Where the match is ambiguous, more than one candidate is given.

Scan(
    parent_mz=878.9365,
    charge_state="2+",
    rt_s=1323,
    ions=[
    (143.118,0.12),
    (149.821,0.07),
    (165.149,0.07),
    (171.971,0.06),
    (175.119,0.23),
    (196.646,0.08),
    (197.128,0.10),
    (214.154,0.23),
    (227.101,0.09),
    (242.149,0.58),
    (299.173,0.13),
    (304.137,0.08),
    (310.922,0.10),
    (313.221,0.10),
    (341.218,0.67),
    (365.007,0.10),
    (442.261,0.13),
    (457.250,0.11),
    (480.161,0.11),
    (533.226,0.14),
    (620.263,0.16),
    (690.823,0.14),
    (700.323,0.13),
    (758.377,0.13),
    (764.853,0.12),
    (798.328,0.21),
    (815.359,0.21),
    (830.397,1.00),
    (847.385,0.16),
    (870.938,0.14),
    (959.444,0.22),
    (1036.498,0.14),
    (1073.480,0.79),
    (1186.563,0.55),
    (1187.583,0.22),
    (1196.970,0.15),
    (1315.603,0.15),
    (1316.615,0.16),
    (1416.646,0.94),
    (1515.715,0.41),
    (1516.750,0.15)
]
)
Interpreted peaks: y1+ 175.119 | y4+ 533.226 | y5+ 620.263 | y7+ 830.397 | y8+ 959.444 | y9+ 1073.480 | y10+ 1186.563 | y11+ 1315.603 | y12+ 1416.646 | y13+ 1515.715 | y13++ 758.377 | b2+ 242.149 | b3+ 341.218 | b4+ 442.261 | y12-NH3++ 700.323 | a1+ 143.118 | a2+ 214.154 | a3+ 313.221 | int. EP 227.101 | y11+ isotope 1316.615
Best match: [Acetyl]-KAVTELNEPLSNEDR
How sure: fairly high, 90%
Could also be: K[Acetyl]AVTELNEPLSNEDR (very low, 5%)
Modified residues: acetylation on the N-terminus
Chemical formula: C73H121N21O29
Monoisotopic mass: 1755.8639 Da
Precursor mass error: -3.1 ppm
Intensity explained: 72%
Backbone bonds with an ion: 10 of 14
Source protein: 14-3-3 protein eta (YWHAH, Q04917)
Location: 28-42
Organism: Homo sapiens
Neutral mass: 1755.858 Da
Order taken from the database: K1-A2, P9-L10, N12-D14

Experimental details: The origin of the sample is Homo sapiens. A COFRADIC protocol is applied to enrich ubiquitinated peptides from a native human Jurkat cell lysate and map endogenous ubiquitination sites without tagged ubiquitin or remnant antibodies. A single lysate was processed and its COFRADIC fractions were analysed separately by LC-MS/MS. Sample details: run type: fraction series; strain: Jurkat; material: cell lysate; extract: ubiquitinated peptides (COFRADIC enrichment); method: Q Exactive. Fragmented by HCD.